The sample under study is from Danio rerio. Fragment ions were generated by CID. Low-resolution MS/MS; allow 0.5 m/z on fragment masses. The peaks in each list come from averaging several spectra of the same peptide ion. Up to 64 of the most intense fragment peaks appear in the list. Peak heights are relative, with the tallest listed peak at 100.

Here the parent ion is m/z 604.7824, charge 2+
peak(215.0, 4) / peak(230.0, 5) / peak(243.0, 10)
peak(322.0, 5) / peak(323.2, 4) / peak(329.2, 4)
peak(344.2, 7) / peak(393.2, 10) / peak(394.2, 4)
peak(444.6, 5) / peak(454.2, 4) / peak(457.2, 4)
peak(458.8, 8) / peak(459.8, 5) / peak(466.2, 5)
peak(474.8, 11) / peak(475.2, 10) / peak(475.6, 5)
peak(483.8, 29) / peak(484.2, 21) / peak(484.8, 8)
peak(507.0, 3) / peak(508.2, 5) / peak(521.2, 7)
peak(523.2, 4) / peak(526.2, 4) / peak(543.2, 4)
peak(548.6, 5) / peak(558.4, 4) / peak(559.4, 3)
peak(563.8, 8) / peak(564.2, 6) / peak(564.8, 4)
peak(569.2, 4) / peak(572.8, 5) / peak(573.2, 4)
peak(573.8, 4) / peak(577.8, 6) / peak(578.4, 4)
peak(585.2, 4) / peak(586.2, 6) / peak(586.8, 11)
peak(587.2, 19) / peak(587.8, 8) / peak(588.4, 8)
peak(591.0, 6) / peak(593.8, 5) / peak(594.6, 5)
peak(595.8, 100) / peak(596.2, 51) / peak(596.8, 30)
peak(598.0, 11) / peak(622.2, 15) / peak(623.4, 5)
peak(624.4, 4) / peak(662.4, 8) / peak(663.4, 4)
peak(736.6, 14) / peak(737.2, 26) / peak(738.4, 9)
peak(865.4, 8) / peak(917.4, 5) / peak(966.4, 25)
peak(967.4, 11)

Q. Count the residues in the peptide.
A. Number of residues: 10.

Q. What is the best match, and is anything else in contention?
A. IETQDTQAM[Oxidation]R
Confidence: 0.99

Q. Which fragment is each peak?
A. 322.0: y2 | 393.2: y3 | 521.2: y4 | 622.2: y5 | 737.2: y6 | 865.4: y7 | 966.4: y8 | 483.8: y8++ | 243.0: b2 | 344.2: b3 | 587.2: b5 | 474.8: y8-H2O++ | 454.2: b4-H2O | 569.2: b5-H2O | 215.0: a2 | 595.8: prec-H2O++ | 394.2: y3 isotope | 967.4: y8 isotope

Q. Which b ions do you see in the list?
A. b2, b3 and b5.

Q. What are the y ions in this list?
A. y2, y3, y4, y5, y6, y7 and y8.